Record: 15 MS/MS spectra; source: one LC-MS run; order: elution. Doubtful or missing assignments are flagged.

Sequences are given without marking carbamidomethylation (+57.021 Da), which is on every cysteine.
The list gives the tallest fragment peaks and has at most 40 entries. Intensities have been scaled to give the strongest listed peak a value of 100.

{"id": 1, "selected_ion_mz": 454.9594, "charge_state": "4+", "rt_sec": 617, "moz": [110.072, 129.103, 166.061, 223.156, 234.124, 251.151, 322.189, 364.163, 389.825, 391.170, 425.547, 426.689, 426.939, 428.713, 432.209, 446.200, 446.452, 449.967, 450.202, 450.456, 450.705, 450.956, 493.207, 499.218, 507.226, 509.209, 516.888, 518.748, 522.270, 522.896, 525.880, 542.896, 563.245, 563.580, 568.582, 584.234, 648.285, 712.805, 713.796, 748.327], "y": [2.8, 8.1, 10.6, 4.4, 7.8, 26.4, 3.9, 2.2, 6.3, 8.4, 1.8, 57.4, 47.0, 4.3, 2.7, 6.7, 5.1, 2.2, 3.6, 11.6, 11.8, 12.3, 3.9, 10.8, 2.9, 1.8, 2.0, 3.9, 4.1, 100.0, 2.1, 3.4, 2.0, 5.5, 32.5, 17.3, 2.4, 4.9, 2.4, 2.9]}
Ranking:
#1 IHAAEKPCECKECGK - 99%
Share of listed intensity explained: 85%
Neutral mass: 1815.808 Da
Order not shown by the fragments: P7-E9, C10-K11, C13-K15
Interpreted peaks: 110.072 (immonium H) | 129.103 (y_1-H2O+) | 223.156 (a_2+) | 251.151 (b_2+) | 322.189 (b_3+) | 364.163 (y_3+) | 389.825 (y_9+++) | 391.170 (y_6++) | 426.689 (y_14++++) | 426.939 (y_14++++ iso1) | 450.456 (prec-H2O++++) | 450.705 (prec-NH3++++) | 450.956 (prec-NH3++++ iso1) | 493.207 (y_4+) | 499.218 (y_12+++) | 518.748 (b_9++) | 522.270 (b_5+) | 522.896 (y_13+++) | 568.582 (y_14+++) | 584.234 (y_9++) | 648.285 (y_10++) | 712.805 (y_11++) | 748.327 (y_12++)

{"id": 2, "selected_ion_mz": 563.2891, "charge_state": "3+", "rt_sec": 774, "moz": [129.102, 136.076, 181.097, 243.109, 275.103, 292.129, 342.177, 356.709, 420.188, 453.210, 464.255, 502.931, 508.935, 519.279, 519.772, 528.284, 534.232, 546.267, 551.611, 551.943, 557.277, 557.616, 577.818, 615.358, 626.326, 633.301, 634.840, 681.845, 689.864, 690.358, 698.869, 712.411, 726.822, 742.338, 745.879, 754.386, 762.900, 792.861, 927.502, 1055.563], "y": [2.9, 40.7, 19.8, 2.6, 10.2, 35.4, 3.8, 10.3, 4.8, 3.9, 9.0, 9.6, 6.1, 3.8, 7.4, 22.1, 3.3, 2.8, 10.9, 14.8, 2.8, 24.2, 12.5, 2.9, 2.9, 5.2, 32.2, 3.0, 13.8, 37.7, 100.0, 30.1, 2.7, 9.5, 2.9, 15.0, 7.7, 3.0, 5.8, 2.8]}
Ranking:
#1 YQQNVQSQPPRSGAK - 99%
Share of listed intensity explained: 84%
Neutral mass: 1686.845 Da
Order not shown by the fragments: S7-Q8, P10-K15
Interpreted peaks: 129.102 (y_1-H2O+) | 136.076 (immonium Y) | 243.109 (internal QN) | 275.103 (b_2-NH3+) | 292.129 (b_2+) | 342.177 (internal QNV) | 356.709 (y_7++) | 420.188 (b_3+) | 464.255 (y_9++) | 508.935 (y_14+++) | 519.279 (y_10-H2O++) | 519.772 (y_10-NH3++) | 528.284 (y_10++) | 534.232 (b_4+) | 557.616 (prec-NH3+++) | 577.818 (y_11++) | 615.358 (y_6+) | 626.326 (y_12-NH3++) | 633.301 (b_5+) | 634.840 (y_12++) | 689.864 (y_13-H2O++) | 690.358 (y_13-NH3++) | 698.869 (y_13++) | 712.411 (y_7+) | 754.386 (y_14-NH3++) | 762.900 (y_14++) | 927.502 (y_9+) | 1055.563 (y_10+)

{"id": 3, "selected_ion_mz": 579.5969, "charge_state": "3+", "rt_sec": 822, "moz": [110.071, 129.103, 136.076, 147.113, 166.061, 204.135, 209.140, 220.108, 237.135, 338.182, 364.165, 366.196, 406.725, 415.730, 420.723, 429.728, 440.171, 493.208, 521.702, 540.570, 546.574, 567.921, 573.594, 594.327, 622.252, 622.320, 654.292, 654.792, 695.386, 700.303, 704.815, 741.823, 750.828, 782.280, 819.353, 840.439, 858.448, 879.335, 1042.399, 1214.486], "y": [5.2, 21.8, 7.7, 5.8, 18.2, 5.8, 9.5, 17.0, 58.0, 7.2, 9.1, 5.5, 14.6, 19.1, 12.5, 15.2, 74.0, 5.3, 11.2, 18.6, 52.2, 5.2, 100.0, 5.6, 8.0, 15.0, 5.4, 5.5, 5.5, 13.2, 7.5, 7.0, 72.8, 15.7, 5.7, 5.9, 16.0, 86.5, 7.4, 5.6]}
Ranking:
#1 VHTGKTAYPCEECGK - 99%
Share of listed intensity explained: 83%
Neutral mass: 1735.769 Da
Order not shown by the fragments: G4-K5, T6-A7
Interpreted peaks: 110.071 (immonium H) | 129.103 (y_1-H2O+) | 136.076 (immonium Y) | 147.113 (y_1+) | 204.135 (y_2+) | 209.140 (a_2+) | 237.135 (b_2+) | 338.182 (b_3+) | 364.165 (y_3+) | 420.723 (b_8-H2O++) | 429.728 (b_8++) | 440.171 (y_7++) | 493.208 (y_4+) | 521.702 (y_8++) | 546.574 (y_14+++) | 573.594 (prec-H2O+++) | 622.252 (y_5+) | 695.386 (b_7+) | 700.303 (y_12++) | 741.823 (y_13-H2O++) | 750.828 (y_13++) | 782.280 (y_6+) | 819.353 (y_14++) | 840.439 (b_8-H2O+) | 858.448 (b_8+) | 879.335 (y_7+) | 1042.399 (y_8+) | 1214.486 (y_10+)

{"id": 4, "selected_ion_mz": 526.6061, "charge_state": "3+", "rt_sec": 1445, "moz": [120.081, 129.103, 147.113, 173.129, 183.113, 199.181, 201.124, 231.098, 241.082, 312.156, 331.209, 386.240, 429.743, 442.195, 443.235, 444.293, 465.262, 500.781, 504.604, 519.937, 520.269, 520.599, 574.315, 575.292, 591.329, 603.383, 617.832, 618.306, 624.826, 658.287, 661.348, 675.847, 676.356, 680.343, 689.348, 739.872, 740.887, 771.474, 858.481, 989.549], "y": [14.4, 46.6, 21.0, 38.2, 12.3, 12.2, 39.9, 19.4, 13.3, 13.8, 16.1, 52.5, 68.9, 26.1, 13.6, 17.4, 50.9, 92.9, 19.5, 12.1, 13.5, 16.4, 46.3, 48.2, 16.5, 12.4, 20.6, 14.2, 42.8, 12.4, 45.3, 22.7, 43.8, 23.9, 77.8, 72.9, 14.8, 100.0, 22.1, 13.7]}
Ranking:
#1 VTEVCSMPAASAVKK - 99%
Share of listed intensity explained: 52%
Neutral mass: 1576.796 Da
Order not shown by the fragments: S6-M7, P8-A9, A10-K14
Interpreted peaks: 129.103 (y_1-H2O+) | 147.113 (y_1+) | 173.129 (a_2+) | 183.113 (b_2-H2O+) | 201.124 (b_2+) | 231.098 (internal TE) | 312.156 (b_3-H2O+) | 386.240 (y_8++) | 520.599 (prec-H2O+++) | 575.292 (y_11++) | 603.383 (y_6+) | 624.826 (y_12++) | 658.287 (b_6-H2O+) | 680.343 (y_13-H2O++) | 689.348 (y_13++) | 739.872 (y_14++) | 771.474 (y_8+) | 989.549 (y_10+)

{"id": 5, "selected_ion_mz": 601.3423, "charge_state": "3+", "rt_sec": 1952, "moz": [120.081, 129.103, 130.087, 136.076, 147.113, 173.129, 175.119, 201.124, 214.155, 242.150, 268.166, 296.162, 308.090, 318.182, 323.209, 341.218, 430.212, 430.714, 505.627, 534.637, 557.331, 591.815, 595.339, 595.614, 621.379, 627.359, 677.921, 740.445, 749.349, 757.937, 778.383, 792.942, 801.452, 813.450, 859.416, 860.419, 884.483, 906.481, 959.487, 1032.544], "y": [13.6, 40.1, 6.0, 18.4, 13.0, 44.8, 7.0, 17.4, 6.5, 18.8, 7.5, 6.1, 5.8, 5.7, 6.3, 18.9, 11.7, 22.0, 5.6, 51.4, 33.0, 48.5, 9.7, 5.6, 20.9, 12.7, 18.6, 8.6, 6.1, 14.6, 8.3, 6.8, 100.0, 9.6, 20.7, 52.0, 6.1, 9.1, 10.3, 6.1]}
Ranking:
#1 SISCLKPARLPIYQR - 90%
Share of listed intensity explained: 47%
Neutral mass: 1801.005 Da
Order not shown by the fragments: S1-I2, P7-Q14
Interpreted peaks: 136.076 (immonium Y) | 173.129 (a_2+) | 175.119 (y_1+) | 201.124 (b_2+) | 505.627 (y_12+++) | 534.637 (y_13+++) | 557.331 (y_9++) | 595.339 (prec-H2O+++) | 621.379 (y_10++) | 677.921 (y_11++) | 757.937 (y_12++) | 792.942 (y_13-NH3++) | 801.452 (y_13++)

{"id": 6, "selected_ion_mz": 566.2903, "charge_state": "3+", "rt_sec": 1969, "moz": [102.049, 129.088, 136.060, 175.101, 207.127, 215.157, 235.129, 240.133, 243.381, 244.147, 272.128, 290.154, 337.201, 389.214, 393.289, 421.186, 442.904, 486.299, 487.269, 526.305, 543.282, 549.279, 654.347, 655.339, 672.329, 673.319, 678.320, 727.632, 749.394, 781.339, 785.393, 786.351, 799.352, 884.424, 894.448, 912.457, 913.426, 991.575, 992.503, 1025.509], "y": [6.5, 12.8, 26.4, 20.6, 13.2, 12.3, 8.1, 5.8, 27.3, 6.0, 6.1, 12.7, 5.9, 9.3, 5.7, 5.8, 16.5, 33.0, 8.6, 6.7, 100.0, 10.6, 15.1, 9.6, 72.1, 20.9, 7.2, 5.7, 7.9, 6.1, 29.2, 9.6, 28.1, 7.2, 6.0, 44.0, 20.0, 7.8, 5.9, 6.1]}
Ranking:
#1 YAEKYSGILEGPVDR - 90%
Share of listed intensity explained: 41%
Neutral mass: 1695.849 Da
Order not shown by the fragments: Y1-G7, G11-P12, V13-R15
Interpreted peaks: 389.214 (y_3+) | 543.282 (y_5+) | 672.329 (y_6+) | 781.339 (b_7-H2O+) | 799.352 (b_7+) | 894.448 (b_8-H2O+) | 912.457 (b_8+) | 1025.509 (y_10-NH3+)

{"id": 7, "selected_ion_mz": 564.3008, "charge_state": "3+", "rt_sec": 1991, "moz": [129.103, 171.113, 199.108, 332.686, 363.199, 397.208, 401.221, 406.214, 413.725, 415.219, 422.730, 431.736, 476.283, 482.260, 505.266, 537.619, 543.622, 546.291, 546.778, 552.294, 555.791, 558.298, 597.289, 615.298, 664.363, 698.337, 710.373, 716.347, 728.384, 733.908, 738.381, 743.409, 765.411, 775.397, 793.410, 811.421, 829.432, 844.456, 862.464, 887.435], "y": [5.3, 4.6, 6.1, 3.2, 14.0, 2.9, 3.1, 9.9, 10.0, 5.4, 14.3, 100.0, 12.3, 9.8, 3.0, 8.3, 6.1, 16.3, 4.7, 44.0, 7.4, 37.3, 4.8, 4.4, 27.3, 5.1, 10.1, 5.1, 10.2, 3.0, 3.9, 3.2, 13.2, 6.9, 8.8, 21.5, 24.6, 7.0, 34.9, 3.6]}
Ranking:
#1 EDKLELTPTTSLSTR - 99%
Share of listed intensity explained: 76%
Neutral mass: 1689.881 Da
Order not shown by the fragments: E1-E5, T10-S11, S13-R15
Interpreted peaks: 171.113 (internal TP-CO) | 199.108 (internal TP) | 332.686 (y_6++) | 363.199 (y_3+) | 406.214 (b_7-H2O++) | 415.219 (b_7++) | 422.730 (y_8-H2O++) | 431.736 (y_8++) | 476.283 (y_4+) | 482.260 (y_9++) | 505.266 (b_9-H2O++) | 546.291 (y_5-NH3+) | 555.791 (b_10-H2O++) | 558.298 (prec-H2O+++) | 597.289 (b_5-H2O+) | 615.298 (b_5+) | 664.363 (y_6+) | 710.373 (b_6-H2O+) | 728.384 (b_6+) | 765.411 (y_7+) | 811.421 (b_7-H2O+) | 829.432 (b_7+) | 844.456 (y_8-H2O+) | 862.464 (y_8+)

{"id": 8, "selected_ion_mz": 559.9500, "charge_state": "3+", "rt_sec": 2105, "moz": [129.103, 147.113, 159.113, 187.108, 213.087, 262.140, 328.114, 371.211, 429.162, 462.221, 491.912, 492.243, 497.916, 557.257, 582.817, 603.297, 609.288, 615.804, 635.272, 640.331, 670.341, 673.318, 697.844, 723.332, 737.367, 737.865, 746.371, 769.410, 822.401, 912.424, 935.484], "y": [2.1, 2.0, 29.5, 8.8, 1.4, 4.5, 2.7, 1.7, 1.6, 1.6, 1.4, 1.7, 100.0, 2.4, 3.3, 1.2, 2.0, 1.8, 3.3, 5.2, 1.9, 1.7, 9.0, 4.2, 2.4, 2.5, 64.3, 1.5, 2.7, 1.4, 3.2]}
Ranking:
#1 SVPDDTKLVNFAEDK - 99%
Share of listed intensity explained: 94%
Neutral mass: 1676.828 Da
Order not shown by the fragments: S1-V2, T6-K7, A12-E13
Interpreted peaks: 129.103 (y_1-H2O+) | 147.113 (y_1+) | 159.113 (a_2+) | 187.108 (b_2+) | 213.087 (internal PD) | 262.140 (y_2+) | 328.114 (internal PDD) | 429.162 (internal PDDT) | 462.221 (y_4+) | 497.916 (y_13+++) | 557.257 (internal PDDTK) | 582.817 (y_10++) | 609.288 (y_5+) | 640.331 (y_11++) | 670.341 (internal PDDTKL) | 697.844 (y_12++) | 723.332 (y_6+) | 737.367 (y_13-H2O++) | 737.865 (y_13-NH3++) | 746.371 (y_13++) | 822.401 (y_7+) | 935.484 (y_8+)

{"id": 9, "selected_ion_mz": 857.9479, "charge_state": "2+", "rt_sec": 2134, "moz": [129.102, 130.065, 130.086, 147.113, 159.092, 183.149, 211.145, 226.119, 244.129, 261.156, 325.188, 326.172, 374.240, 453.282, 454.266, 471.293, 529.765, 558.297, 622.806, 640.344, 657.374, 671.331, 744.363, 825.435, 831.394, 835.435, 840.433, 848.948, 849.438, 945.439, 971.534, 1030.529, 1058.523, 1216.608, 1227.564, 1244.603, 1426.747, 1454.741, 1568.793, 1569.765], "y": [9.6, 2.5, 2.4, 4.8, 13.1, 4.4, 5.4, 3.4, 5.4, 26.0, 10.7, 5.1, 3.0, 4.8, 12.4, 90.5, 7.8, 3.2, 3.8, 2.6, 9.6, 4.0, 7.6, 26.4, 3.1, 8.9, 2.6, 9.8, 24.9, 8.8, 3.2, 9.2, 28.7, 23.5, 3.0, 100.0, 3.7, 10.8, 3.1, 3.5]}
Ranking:
#1 RTSNVGESNLWPLNK - 99%
Share of listed intensity explained: 89%
Neutral mass: 1713.881 Da
Order not shown by the fragments: R1-V5, G6-E7
Interpreted peaks: 129.102 (y_1-H2O+) | 130.086 (y_1-NH3+) | 147.113 (y_1+) | 159.092 (immonium W) | 183.149 (internal PL-CO) | 211.145 (internal PL) | 244.129 (y_2-NH3+) | 261.156 (y_2+) | 325.188 (internal PLN) | 374.240 (y_3+) | 453.282 (y_4-H2O+) | 454.266 (y_4-NH3+) | 471.293 (y_4+) | 529.765 (b_10++) | 558.297 (b_5+) | 622.806 (b_11++) | 640.344 (y_5-NH3+) | 657.374 (y_5+) | 671.331 (b_12++) | 744.363 (b_7+) | 831.394 (b_8+) | 848.948 (prec-H2O++) | 849.438 (prec-NH3++) | 945.439 (b_9+) | 971.534 (y_8+) | 1030.529 (a_10+) | 1058.523 (b_10+) | 1216.608 (a_11+) | 1244.603 (b_11+) | 1426.747 (a_13+) | 1454.741 (b_13+) | 1568.793 (b_14+)

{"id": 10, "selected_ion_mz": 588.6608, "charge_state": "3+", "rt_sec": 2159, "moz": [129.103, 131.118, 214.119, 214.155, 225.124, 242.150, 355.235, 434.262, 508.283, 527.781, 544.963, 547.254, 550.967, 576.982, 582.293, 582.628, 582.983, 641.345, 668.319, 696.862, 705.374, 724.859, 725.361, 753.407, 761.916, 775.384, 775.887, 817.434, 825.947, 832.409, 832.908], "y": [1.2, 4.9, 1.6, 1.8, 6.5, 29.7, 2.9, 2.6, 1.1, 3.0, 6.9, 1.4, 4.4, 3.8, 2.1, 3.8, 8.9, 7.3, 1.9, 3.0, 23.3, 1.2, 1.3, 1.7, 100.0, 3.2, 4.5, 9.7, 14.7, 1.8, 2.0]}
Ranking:
#1 IQIQNLSVRYDSSLK - 90%
Share of listed intensity explained: 85%
Neutral mass: 1762.961 Da
Order not shown by the fragments: N5-L6, S7-D11, S12-K15
Interpreted peaks: 129.103 (y_1-H2O+) | 214.155 (a_2+) | 225.124 (b_2-NH3+) | 242.150 (b_2+) | 355.235 (b_3+) | 434.262 (y_4+) | 508.283 (y_13+++) | 527.781 (y_9++) | 550.967 (y_14+++) | 582.983 (prec-NH3+++) | 641.345 (y_11++) | 696.862 (y_12-NH3++) | 705.374 (y_12++) | 753.407 (y_13-NH3++) | 761.916 (y_13++) | 817.434 (y_14-NH3++) | 825.947 (y_14++)

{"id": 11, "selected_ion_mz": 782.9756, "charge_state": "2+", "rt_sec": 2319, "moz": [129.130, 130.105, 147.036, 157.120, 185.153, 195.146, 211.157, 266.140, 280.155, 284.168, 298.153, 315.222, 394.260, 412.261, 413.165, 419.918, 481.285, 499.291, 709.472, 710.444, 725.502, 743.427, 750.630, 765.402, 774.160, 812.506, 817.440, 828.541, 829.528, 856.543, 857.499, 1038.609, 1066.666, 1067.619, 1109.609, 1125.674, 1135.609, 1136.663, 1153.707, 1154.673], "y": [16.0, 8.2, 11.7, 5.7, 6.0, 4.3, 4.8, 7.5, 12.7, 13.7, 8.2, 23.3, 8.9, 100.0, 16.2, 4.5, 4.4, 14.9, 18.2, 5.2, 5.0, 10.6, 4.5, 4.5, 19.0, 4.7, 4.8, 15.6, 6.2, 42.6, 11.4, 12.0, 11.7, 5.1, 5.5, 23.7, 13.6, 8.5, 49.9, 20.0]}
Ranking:
#1 RALLTSTIPLSPPAK - 60%
#2 other - 40%
Neutral mass: 1563.937 Da
Interpreted peaks: 412.261 (y_4+) | 481.285 (y_5-H2O+) | 499.291 (y_5+) | 743.427 (b_7+) | 828.541 (a_8+) | 856.543 (b_8+) | 1066.666 (b_10+) | 1136.663 (b_11-NH3+) | 1153.707 (b_11+)

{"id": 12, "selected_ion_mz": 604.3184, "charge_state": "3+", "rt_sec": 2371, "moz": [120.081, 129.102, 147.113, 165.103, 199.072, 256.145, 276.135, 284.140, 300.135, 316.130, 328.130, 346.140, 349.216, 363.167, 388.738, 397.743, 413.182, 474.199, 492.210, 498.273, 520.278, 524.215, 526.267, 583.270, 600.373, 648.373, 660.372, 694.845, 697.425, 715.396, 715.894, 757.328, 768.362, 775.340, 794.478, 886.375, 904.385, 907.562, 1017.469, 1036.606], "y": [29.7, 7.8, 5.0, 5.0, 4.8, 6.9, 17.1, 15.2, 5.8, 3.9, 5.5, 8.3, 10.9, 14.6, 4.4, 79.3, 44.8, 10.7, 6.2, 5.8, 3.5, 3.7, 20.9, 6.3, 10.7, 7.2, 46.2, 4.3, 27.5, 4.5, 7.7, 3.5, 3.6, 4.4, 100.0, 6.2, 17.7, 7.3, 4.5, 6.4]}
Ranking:
#1 ESFQPWEIPPPEVKK - 99%
Share of listed intensity explained: 93%
Neutral mass: 1809.933 Da
Order not shown by the fragments: E1-Q4, P5-W6, P11-K14
Interpreted peaks: 120.081 (immonium F) | 129.102 (y_1-H2O+) | 147.113 (y_1+) | 199.072 (b_2-H2O+) | 256.145 (internal PW-CO) | 276.135 (internal FQ) | 284.140 (internal PW) | 316.130 (internal WE) | 346.140 (b_3-H2O+) | 349.216 (y_6++) | 363.167 (internal SFQ) | 388.738 (y_7-H2O++) | 397.743 (y_7++) | 413.182 (internal PWE) | 474.199 (b_4-H2O+) | 492.210 (b_4+) | 520.278 (internal PPPEV) | 526.267 (internal PWEI) | 600.373 (y_5+) | 648.373 (internal PPPEVK) | 660.372 (y_11++) | 697.425 (y_6+) | 715.396 (y_12-H2O++) | 715.894 (y_12-NH3++) | 757.328 (b_6-H2O+) | 775.340 (b_6+) | 794.478 (y_7+) | 886.375 (b_7-H2O+) | 904.385 (b_7+) | 907.562 (y_8+) | 1017.469 (b_8+) | 1036.606 (y_9+)

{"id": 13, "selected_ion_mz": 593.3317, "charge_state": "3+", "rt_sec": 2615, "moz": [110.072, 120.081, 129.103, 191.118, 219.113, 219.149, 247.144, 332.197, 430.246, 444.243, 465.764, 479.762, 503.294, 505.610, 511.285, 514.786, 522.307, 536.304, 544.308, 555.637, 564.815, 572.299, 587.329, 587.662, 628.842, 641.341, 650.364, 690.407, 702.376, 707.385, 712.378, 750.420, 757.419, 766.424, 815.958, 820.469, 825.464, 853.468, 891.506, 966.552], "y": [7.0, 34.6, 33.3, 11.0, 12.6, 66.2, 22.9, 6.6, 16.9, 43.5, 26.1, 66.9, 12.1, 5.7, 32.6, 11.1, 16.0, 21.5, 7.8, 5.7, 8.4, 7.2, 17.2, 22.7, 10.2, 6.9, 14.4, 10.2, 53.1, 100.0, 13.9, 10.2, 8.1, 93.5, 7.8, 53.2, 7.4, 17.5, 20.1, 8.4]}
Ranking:
#1 FVKFLDHAIGFSQLR - 99%
Share of listed intensity explained: 81%
Neutral mass: 1776.973 Da
Order not shown by the fragments: S12-R15
Interpreted peaks: 110.072 (immonium H) | 120.081 (immonium F) | 219.149 (a_2+) | 247.144 (b_2+) | 444.243 (b_7++) | 479.762 (b_8++) | 503.294 (y_4+) | 511.285 (y_13+++) | 514.786 (y_9++) | 522.307 (b_4+) | 536.304 (b_9++) | 544.308 (y_14+++) | 564.815 (b_10++) | 572.299 (y_10++) | 587.329 (prec-H2O+++) | 587.662 (prec-H2O+++ iso1) | 628.842 (y_11++) | 650.364 (y_5+) | 702.376 (y_12++) | 707.385 (y_6+) | 750.420 (b_6+) | 757.419 (y_13-H2O++) | 766.424 (y_13++) | 815.958 (y_14++) | 820.469 (y_7+) | 891.506 (y_8+)

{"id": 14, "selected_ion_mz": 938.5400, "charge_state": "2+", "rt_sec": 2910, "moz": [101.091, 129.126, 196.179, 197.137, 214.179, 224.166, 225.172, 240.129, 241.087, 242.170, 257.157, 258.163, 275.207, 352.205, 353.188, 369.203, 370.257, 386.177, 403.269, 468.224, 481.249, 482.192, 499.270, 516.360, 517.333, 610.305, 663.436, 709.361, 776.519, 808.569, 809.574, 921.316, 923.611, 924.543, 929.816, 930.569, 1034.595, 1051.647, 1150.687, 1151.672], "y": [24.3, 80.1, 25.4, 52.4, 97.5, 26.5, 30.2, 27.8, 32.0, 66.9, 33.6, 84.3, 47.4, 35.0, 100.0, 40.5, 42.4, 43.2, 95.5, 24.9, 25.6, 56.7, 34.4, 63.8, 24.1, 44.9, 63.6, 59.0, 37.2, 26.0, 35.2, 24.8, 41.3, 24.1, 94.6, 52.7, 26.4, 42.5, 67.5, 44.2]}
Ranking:
#1 QIQEQVVQFLFIKQK - 90%
Share of listed intensity explained: 25%
Neutral mass: 1875.065 Da
Order not shown by the fragments: Q1-V6, Q8-F11, K13-K15
Interpreted peaks: 353.188 (b_3-NH3+) | 403.269 (y_3+) | 481.249 (b_4-H2O+) | 516.360 (y_4+) | 709.361 (b_6-NH3+) | 1034.595 (y_8-NH3+) | 1051.647 (y_8+) | 1150.687 (y_9+)

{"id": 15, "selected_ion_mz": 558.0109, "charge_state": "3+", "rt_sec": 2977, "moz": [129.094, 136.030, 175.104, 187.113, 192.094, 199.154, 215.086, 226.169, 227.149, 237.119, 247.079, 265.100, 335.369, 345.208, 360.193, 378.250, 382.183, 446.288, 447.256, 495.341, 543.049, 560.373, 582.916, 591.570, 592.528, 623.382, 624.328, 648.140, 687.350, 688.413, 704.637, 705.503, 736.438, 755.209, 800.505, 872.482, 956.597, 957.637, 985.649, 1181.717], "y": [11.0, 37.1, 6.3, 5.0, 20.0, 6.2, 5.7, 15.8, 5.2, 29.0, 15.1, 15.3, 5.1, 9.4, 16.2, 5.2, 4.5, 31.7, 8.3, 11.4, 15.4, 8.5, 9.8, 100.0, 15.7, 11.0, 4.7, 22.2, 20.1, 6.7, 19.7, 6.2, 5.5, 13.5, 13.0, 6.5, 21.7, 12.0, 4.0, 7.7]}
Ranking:
#1 YTLLPKGVLQITGLR - 60%
#2 other - 40%
Neutral mass: 1671.011 Da
Interpreted peaks: 237.119 (a_2+) | 360.193 (b_3-H2O+) | 800.505 (y_7+) | 956.597 (y_9+) | 1181.717 (y_11+)

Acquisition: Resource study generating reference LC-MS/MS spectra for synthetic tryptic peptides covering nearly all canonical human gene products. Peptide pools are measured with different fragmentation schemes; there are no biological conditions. Sample conditions: run type: standard. Fragmentation was done with HCD. Material: synthetic peptides.